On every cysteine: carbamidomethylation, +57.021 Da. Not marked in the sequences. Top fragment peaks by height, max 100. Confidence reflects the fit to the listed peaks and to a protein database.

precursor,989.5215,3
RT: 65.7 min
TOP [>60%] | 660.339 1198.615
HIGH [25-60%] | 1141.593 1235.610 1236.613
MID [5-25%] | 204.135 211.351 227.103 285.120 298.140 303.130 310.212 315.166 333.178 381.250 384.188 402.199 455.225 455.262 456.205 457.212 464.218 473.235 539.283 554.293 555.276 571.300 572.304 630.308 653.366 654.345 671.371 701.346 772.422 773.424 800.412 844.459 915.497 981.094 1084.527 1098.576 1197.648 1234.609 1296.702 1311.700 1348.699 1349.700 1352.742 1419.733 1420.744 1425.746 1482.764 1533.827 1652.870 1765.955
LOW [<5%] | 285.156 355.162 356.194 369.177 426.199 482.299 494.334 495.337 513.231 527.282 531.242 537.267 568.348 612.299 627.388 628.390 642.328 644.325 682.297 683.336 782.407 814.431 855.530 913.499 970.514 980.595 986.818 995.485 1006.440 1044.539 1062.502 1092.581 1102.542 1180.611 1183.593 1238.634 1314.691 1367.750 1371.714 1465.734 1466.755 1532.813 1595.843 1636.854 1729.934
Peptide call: SNTVAVVTDGSAVLGLGNLGPEAALPVMEGK
Certainty: confident, 99%
Mods: none | Elemental formula: C128H216N34O44S | Bonds covered: 23 of 30 | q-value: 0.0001 | Protein match: Malic enzyme (me, P72661) | Position in protein: 140-170 | Observed mass: 2965.543 Da
Assignments: y2 = 204.135 | internal PE = 227.103 | b3-18 = 285.120 | internal LGN = 285.156 | internal PEA = 298.140 | b3 = 303.130 | internal LPV = 310.212 | y3-18 = 315.166 | y3 = 333.178 | internal GPEA = 355.162 | internal PEAA = 369.177 | internal ALPV = 381.250 | b4-18 = 384.188 | b4 = 402.199 | b5-18 = 455.225 | b5-17 = 456.205 | internal PVME = 457.212 | y4 = 464.218 | b5 = 473.235 | b6-18 = 554.293 | b6-17 = 555.276 | y11^2 = 571.300 | b6 = 572.304 | y6-18 = 642.328 | b7-18 = 653.366 | b7-17 = 654.345 | y6 = 660.339 | b7 = 671.371 | b8 = 772.422 | y7 = 773.424 | y8 = 844.459 | y9 = 915.497 | y10 = 1044.539 | b12-18 = 1084.527 | b12 = 1102.542 | y11 = 1141.593 | y12-18 = 1180.611 | b13-18 = 1183.593 | y12 = 1198.615 | y13 = 1311.700 | b14 = 1314.691 | b15 = 1371.714 | y14 = 1425.746 | y15-17 = 1465.734 | y15 = 1482.764 | y16 = 1595.843 | y17 = 1652.870 | y18 = 1765.955

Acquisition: The specimen is from Synechocystis sp. PCC 6803 substr. GT-I. Conditions of this sample: strain: PCC 6803 substrain GT-I; material: cells; medium: BG-11; setting: turbidostat photobioreactor, artificial day-night light regime, 7% CO2. Proteolysis: trypsin. Instrument and fragmentation method: Q Exactive HF, HCD.